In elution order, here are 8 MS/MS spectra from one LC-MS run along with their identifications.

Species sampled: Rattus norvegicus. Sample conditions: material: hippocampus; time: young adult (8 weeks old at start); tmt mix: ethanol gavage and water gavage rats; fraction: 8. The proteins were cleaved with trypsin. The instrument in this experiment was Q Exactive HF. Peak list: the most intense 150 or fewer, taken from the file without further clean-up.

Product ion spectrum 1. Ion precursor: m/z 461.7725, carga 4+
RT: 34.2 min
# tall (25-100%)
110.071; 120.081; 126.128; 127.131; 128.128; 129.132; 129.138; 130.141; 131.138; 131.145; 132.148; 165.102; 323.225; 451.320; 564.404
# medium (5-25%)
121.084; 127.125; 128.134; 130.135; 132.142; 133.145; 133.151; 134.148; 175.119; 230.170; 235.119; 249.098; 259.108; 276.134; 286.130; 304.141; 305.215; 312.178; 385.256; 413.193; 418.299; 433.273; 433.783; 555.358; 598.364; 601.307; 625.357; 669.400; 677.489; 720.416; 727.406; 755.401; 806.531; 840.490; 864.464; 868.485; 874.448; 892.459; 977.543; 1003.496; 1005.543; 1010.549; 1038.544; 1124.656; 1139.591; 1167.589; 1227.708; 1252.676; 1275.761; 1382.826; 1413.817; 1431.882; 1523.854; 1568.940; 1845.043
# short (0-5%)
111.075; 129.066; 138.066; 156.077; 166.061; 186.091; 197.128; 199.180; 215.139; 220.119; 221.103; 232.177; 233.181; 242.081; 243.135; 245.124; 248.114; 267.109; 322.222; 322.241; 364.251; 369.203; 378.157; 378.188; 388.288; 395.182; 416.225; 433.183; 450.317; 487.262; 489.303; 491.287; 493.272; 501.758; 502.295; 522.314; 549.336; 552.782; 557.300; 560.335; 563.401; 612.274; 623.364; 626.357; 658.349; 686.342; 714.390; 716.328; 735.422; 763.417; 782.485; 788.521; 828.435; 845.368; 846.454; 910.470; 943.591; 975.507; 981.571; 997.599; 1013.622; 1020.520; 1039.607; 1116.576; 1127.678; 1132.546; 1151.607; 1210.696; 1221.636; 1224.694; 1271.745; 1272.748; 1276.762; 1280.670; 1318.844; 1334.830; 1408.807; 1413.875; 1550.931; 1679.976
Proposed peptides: {"[TMTpro]-FQHPSHELLK[TMTpro]": "95%"}
Precursor mass error: +0.4 ppm
Bonds covered: 6 of 9
Observed mass: 1843.061 Da
Residues the ladder does not order: F1-H3, P4-S5
Peaks accounted for:
451.32: y1
564.40: y2
677.49: y3
806.53: y4
943.59: y5
1127.68: y7
1038.54: b6
1167.59: b7
1280.67: b8
788.52: y4-H2O
1010.55: a6
1139.59: a7
1252.68: a8
110.07: imm H
120.08: imm F
305.22: whole tag
126.13: reporter
127.13: reporter
127.13: reporter
128.13: reporter
128.13: reporter
129.13: reporter
129.14: reporter
130.14: reporter
130.14: reporter
131.14: reporter
131.15: reporter
132.14: reporter
132.15: reporter
133.15: reporter
133.15: reporter
134.15: reporter
111.08: imm H+i
121.08: imm F+i
Apparently also in the isolation window: [TMTpro]-LHNLNAGPSR, 3+, precursor 461.60. Ions: y1 175.12, y4 416.23, y5 487.26, b2 555.36, y6 601.31, b3 669.40, y7 714.39, b4 782.49, y8 828.44

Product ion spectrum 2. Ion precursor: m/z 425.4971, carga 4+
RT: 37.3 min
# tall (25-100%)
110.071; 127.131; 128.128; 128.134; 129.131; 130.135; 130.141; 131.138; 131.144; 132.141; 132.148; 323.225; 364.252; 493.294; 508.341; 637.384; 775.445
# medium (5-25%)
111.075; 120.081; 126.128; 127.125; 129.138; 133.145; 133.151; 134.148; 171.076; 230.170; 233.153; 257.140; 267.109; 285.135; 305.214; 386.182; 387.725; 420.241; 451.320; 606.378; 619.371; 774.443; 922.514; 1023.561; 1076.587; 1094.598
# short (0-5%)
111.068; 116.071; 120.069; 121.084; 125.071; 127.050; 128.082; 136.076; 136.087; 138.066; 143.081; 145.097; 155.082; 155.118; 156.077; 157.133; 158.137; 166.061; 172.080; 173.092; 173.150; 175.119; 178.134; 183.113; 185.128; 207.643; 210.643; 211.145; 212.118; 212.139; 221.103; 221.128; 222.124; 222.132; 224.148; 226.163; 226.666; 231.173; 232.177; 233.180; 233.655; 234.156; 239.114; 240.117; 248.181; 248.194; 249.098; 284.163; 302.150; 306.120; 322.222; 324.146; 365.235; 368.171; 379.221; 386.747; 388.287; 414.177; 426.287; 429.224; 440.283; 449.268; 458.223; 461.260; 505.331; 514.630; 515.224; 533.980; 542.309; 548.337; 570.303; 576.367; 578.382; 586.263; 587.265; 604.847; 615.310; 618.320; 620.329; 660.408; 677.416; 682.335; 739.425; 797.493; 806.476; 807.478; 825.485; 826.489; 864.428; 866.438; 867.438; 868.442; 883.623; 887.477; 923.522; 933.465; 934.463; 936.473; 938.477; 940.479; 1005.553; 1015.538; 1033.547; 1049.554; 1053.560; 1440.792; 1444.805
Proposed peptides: {"[TMTpro]-TSLATFHEGK[TMTpro]": "99%"}
Precursor mass error: -0.3 ppm
Bonds covered: 8 of 9
Observed mass: 1697.959 Da
Residues the ladder does not order: T1-S2
Peaks accounted for:
451.32: y1
226.16: y1²⁺
508.34: y2
637.38: y3
774.44: y4
387.73: y4²⁺
461.26: y5²⁺
493.29: b2
606.38: b3
677.42: b4
619.37: y3-H2O
578.38: a3
145.10: AT-CO internal
155.08: AT-H2O internal
157.13: LA-CO internal
173.09: AT internal
185.13: LA internal
239.11: HE-CO internal
249.10: HE-H2O internal
257.14: FH-CO internal
267.11: HE internal
285.14: FH internal
368.17: TFH-H2O internal
386.18: TFH internal
414.18: FHE internal
515.22: TFHE internal
110.07: imm H
120.08: imm F
305.21: whole tag
126.13: reporter
127.13: reporter
127.13: reporter
128.13: reporter
128.13: reporter
129.13: reporter
129.14: reporter
130.14: reporter
130.14: reporter
131.14: reporter
131.14: reporter
132.14: reporter
132.15: reporter
133.15: reporter
133.15: reporter
134.15: reporter
111.08: imm H+i
121.08: imm F+i
158.14: LA-CO internal+i
240.12: HE-CO internal+i

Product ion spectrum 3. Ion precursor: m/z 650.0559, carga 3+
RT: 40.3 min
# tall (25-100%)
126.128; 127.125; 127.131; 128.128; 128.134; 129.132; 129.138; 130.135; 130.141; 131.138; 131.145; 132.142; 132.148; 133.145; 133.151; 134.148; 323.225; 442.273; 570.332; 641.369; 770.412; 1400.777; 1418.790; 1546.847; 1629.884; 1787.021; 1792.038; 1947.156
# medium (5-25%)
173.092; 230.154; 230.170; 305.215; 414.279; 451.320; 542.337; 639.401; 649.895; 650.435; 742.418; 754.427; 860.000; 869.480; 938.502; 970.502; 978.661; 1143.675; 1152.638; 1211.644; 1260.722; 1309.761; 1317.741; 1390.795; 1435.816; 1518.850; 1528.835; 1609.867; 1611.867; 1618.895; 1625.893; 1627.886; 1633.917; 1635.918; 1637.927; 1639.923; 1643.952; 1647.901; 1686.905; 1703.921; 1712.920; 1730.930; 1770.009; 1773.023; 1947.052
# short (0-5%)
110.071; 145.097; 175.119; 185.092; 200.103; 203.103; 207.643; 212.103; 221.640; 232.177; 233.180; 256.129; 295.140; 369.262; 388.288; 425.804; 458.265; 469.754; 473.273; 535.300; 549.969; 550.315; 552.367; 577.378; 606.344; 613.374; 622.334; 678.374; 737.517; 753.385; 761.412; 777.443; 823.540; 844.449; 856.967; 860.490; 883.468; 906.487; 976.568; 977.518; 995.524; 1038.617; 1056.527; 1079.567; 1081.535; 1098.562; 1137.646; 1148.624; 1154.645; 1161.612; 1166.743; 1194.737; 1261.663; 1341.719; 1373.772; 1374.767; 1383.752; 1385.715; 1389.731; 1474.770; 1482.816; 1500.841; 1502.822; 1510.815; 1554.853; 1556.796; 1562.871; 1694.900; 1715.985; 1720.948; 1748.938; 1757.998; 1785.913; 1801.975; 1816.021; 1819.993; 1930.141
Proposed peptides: {"[TMTpro]-K[TMTpro]LQSEDSTK[TMTpro]": "90%"}
Precursor mass error: +0.0 ppm
Bonds covered: 8 of 8
Observed mass: 1947.146 Da
Residues the ladder does not order: none
Peaks accounted for:
451.32: y1
552.37: y2
639.40: y3
754.43: y4
883.47: y5
970.50: y6
1098.56: y7
1211.64: y8
737.52: b1
369.26: b1²⁺
425.80: b2²⁺
978.66: b3
1194.74: b5
1309.76: b6
1081.54: y7-NH3
1166.74: a5
305.22: whole tag
126.13: reporter
127.13: reporter
127.13: reporter
128.13: reporter
128.13: reporter
129.13: reporter
129.14: reporter
130.14: reporter
130.14: reporter
131.14: reporter
131.15: reporter
132.14: reporter
132.15: reporter
133.15: reporter
133.15: reporter
134.15: reporter

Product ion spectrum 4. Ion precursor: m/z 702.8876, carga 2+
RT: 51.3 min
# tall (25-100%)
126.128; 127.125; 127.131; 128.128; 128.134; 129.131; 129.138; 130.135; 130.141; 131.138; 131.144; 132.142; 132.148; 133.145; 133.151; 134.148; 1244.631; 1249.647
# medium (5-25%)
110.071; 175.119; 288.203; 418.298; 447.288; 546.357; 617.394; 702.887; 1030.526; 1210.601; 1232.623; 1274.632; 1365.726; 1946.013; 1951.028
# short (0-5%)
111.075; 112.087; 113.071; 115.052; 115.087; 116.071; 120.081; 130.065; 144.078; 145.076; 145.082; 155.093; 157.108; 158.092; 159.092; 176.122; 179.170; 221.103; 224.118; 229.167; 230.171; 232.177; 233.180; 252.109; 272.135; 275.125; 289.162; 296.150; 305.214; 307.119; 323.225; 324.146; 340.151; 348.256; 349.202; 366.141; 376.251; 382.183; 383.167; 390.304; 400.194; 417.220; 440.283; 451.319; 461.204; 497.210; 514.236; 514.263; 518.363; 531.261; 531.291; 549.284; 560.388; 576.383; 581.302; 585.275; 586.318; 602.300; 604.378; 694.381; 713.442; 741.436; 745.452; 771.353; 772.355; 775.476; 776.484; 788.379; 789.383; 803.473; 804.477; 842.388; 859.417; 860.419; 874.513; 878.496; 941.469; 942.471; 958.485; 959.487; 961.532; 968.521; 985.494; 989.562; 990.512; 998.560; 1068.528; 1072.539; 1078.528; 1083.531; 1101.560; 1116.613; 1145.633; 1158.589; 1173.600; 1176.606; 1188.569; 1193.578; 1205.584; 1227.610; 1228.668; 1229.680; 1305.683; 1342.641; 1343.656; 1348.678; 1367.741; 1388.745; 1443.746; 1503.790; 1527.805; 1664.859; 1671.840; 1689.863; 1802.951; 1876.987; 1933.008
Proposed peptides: {"[TMTpro]-AAVAWANQNR": "90%"}
Precursor mass error: +0.9 ppm
Bonds covered: 9 of 9
Observed mass: 1403.761 Da
Residues the ladder does not order: none
Peaks accounted for:
175.12: y1
289.16: y2
417.22: y3
531.26: y4
602.30: y5
788.38: y6
859.42: y7
958.49: y8
376.25: b1
447.29: b2
546.36: b3
617.39: b4
803.47: b5
874.51: b6
1116.61: b8
157.11: y1-H2O
158.09: y1-NH3
272.14: y2-NH3
400.19: y3-NH3
514.24: y4-NH3
585.28: y5-NH3
771.35: y6-NH3
842.39: y7-NH3
348.26: a1
518.36: a3
775.48: a5
702.89: parent²⁺
112.09: imm R-NH3
159.09: imm W
305.21: whole tag
126.13: reporter
127.13: reporter
127.13: reporter
128.13: reporter
128.13: reporter
129.13: reporter
129.14: reporter
130.14: reporter
130.14: reporter
131.14: reporter
131.14: reporter
132.14: reporter
132.15: reporter
133.15: reporter
133.15: reporter
134.15: reporter
176.12: y1+i
804.48: b5+i

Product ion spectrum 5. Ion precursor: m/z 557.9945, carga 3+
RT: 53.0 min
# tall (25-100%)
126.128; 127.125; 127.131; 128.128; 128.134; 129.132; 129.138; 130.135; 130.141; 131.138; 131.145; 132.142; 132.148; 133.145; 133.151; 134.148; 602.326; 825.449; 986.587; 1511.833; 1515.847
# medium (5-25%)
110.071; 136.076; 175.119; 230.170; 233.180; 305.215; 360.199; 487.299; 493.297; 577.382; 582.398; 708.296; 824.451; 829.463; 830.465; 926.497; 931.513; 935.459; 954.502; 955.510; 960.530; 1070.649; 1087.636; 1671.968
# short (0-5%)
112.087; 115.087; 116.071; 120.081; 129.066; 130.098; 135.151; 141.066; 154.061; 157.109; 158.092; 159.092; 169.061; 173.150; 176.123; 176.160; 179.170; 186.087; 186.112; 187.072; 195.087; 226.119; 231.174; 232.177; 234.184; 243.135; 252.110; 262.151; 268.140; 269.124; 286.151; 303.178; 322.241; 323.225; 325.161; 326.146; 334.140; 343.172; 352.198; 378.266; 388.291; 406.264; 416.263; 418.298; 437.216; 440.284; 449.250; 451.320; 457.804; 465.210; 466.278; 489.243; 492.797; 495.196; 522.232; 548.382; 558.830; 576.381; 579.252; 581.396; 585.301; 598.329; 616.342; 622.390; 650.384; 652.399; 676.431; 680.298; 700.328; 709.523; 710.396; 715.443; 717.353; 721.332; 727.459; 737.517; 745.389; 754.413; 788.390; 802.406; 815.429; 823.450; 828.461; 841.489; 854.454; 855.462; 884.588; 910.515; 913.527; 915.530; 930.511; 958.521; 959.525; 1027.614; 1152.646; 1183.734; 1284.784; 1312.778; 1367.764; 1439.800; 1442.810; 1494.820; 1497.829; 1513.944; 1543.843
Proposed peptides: {"[TMTpro]-K[TMTpro]FADLEGQR": "99%"}
Precursor mass error: +0.9 ppm
Bonds covered: 8 of 8
Observed mass: 1670.962 Da
Residues the ladder does not order: none
Peaks accounted for:
175.12: y1
303.18: y2
360.20: y3
489.24: y4
602.33: y5
717.35: y6
788.39: y7
935.46: y8
737.52: b1
884.59: b2
1070.65: b4
1183.73: b5
1312.78: b6
157.11: y1-H2O
158.09: y1-NH3
286.15: y2-NH3
343.17: y3-NH3
585.30: y5-NH3
700.33: y6-NH3
709.52: a1
1284.78: a6
1671.97: parent
334.14: FAD internal
112.09: imm R-NH3
120.08: imm F
305.22: whole tag
126.13: reporter
127.13: reporter
127.13: reporter
128.13: reporter
128.13: reporter
129.13: reporter
129.14: reporter
130.14: reporter
130.14: reporter
131.14: reporter
131.15: reporter
132.14: reporter
132.15: reporter
133.15: reporter
133.15: reporter
134.15: reporter
135.15: reporter
176.12: y1+i

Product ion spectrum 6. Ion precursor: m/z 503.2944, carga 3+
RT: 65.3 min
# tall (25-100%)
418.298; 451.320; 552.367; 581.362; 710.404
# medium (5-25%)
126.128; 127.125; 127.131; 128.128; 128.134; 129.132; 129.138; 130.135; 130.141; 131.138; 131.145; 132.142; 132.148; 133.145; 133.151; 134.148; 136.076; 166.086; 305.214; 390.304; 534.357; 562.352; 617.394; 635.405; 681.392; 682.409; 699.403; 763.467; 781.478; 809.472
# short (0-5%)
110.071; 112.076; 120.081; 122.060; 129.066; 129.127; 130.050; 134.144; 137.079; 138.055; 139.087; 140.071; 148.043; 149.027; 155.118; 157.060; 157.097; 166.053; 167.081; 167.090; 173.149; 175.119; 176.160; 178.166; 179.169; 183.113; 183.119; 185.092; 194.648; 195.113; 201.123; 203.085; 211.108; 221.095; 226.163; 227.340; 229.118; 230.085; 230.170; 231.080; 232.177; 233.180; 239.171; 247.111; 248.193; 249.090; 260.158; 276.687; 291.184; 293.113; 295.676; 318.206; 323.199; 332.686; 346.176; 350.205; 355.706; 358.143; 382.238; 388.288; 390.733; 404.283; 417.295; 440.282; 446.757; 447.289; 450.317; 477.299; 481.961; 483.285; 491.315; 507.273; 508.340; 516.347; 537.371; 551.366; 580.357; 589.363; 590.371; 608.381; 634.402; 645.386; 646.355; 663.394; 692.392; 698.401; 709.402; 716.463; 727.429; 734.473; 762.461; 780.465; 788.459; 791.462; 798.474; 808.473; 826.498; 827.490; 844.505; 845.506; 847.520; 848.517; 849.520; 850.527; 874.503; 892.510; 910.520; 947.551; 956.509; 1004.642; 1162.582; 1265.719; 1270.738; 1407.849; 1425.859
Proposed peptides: {"[TMTpro]-LYEVM[Oxidation]TK[TMTpro]": "99%"}
Precursor mass error: +0.0 ppm
Bonds covered: 6 of 6
Observed mass: 1506.861 Da
Residues the ladder does not order: none
Peaks accounted for:
451.32: y1
226.16: y1²⁺
552.37: y2
276.69: y2²⁺
699.40: y3
350.21: y3²⁺
798.47: y4
418.30: b1
581.36: b2
710.40: b3
809.47: b4
956.51: b5
534.36: y2-H2O
635.41: y3-CH4SO
681.39: y3-H2O
318.21: y3-CH4SO²⁺
734.47: y4-CH4SO
780.47: y4-H2O
390.73: y4-H2O²⁺
692.39: b3-H2O
791.46: b4-H2O
892.51: b5-CH4SO
390.30: a1
682.41: a3
781.48: a4
481.96: parent-CH4SO³⁺
201.12: EV-CO internal
211.11: EV-H2O internal
221.10: M[Oxidation]T-CO internal
229.12: EV internal
231.08: M[Oxidation]T-H2O internal
247.11: VM[Oxidation] internal
249.09: M[Oxidation]T internal
293.11: YE internal
136.08: imm Y
305.21: whole tag
126.13: reporter
127.13: reporter
127.13: reporter
128.13: reporter
128.13: reporter
129.13: reporter
129.13: reporter
129.14: reporter
130.14: reporter
130.14: reporter
131.14: reporter
131.15: reporter
132.14: reporter
132.15: reporter
133.15: reporter
133.15: reporter
134.14: reporter
134.15: reporter
137.08: imm Y+i

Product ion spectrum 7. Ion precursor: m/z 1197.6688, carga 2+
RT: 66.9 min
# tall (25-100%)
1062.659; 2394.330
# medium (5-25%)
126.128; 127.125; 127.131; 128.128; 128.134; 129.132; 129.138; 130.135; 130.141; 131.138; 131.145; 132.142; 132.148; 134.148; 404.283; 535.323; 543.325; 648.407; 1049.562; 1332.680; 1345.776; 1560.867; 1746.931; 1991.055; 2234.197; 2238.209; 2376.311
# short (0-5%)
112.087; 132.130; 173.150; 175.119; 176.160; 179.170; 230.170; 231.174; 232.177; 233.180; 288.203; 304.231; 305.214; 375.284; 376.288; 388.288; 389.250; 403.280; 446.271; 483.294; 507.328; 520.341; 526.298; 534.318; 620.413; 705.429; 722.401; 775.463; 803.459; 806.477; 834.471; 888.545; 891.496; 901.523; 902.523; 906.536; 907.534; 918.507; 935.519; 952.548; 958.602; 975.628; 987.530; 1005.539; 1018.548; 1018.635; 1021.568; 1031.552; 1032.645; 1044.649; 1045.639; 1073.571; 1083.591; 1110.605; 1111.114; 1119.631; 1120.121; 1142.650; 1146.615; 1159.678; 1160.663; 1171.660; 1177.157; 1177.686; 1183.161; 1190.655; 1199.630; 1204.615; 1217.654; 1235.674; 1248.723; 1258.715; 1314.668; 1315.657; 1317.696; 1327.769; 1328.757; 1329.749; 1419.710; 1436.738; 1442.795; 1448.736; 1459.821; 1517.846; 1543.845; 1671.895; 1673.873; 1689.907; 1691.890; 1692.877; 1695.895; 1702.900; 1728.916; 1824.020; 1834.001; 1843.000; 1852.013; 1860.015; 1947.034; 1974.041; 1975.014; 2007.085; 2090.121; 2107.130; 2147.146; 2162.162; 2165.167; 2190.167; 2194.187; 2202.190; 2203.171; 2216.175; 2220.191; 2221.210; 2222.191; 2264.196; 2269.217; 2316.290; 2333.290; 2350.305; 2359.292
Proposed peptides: {"[TMTpro]-VMLGETNPADSK[TMTpro]PGTIR": "99%"}
Precursor mass error: -0.1 ppm
Bonds covered: 16 of 16
Observed mass: 2393.323 Da
Residues the ladder does not order: none
Peaks accounted for:
175.12: y1
288.20: y2
389.25: y3
446.27: y4
543.33: y5
975.63: y6
1062.66: y7
1177.69: y8
1248.72: y9
1345.78: y10
1459.82: y11
1560.87: y12
1689.91: y13
1746.93: y14
1860.02: y15
1991.06: y16
404.28: b1
535.32: b2
648.41: b3
705.43: b4
834.47: b5
935.52: b6
1049.56: b7
1146.62: b8
1217.65: b9
1332.68: b10
1419.71: b11
1852.01: b12
2107.13: b15
1110.61: b16²⁺
526.30: y5-NH3
958.60: y6-NH3
1044.65: y7-H2O
1045.64: y7-NH3
1159.68: y8-H2O
1160.66: y8-NH3
1327.77: y10-H2O
1328.76: y10-NH3
1442.80: y11-NH3
1543.85: y12-NH3
1671.90: y13-H2O
1728.92: y14-H2O
1843.00: y15-NH3
1974.04: y16-NH3
1031.55: b7-H2O
1314.67: b10-H2O
1315.66: b10-NH3
1834.00: b12-H2O
2090.12: b15-NH3
2202.19: b16-H2O
376.29: a1
507.33: a2
620.41: a3
806.48: a5
1021.57: a7
1824.02: a12
2394.33: parent
520.34: SK[TMTpro] internal
803.46: PADSK[TMTpro] internal
112.09: imm R-NH3
305.21: whole tag
126.13: reporter
127.13: reporter
127.13: reporter
128.13: reporter
128.13: reporter
129.13: reporter
129.14: reporter
130.14: reporter
130.14: reporter
131.14: reporter
131.15: reporter
132.14: reporter
132.15: reporter
134.15: reporter
1111.11: b16²⁺+i

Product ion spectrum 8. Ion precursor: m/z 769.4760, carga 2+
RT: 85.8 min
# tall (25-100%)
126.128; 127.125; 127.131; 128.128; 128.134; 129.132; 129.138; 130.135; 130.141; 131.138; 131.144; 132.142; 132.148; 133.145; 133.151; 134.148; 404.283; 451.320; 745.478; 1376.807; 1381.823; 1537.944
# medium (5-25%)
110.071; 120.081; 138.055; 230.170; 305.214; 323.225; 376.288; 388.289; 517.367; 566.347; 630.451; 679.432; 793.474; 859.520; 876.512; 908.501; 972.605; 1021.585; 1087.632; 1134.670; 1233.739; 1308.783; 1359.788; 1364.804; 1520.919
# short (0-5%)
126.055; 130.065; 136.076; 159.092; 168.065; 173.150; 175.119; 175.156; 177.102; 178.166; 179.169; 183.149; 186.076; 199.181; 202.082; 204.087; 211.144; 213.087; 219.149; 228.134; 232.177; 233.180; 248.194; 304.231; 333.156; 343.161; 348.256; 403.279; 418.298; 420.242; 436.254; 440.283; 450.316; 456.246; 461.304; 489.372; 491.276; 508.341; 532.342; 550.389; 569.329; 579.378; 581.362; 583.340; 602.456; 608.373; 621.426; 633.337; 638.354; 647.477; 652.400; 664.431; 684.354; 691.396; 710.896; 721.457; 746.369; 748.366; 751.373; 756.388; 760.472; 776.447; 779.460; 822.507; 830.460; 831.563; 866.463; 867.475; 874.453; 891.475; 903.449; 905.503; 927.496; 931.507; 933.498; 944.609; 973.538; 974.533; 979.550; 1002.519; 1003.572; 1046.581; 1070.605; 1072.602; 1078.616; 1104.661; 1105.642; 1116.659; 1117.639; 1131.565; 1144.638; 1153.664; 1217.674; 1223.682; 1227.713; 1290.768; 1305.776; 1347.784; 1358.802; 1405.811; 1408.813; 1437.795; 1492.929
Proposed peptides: {"[TMTpro]-VLLDNLDK[TMTpro]": "99%"}
Precursor mass error: +0.1 ppm
Bonds covered: 7 of 7
Observed mass: 1536.937 Da
Residues the ladder does not order: none
Peaks accounted for:
451.32: y1
566.35: y2
679.43: y3
793.47: y4
908.50: y5
1021.59: y6
1134.67: y7
404.28: b1
517.37: b2
630.45: b3
745.48: b4
859.52: b5
972.61: b6
1087.63: b7
776.45: y4-NH3
891.48: y5-NH3
1003.57: y6-H2O
1116.66: y7-H2O
1117.64: y7-NH3
1070.61: b7-NH3
376.29: a1
489.37: a2
602.46: a3
944.61: a6
760.47: parent-H2O²⁺
1537.94: parent
343.16: LDN internal
456.25: LLDN internal
305.21: whole tag
126.13: reporter
127.13: reporter
127.13: reporter
128.13: reporter
128.13: reporter
129.13: reporter
129.14: reporter
130.14: reporter
130.14: reporter
131.14: reporter
131.14: reporter
132.14: reporter
132.15: reporter
133.15: reporter
133.15: reporter
134.15: reporter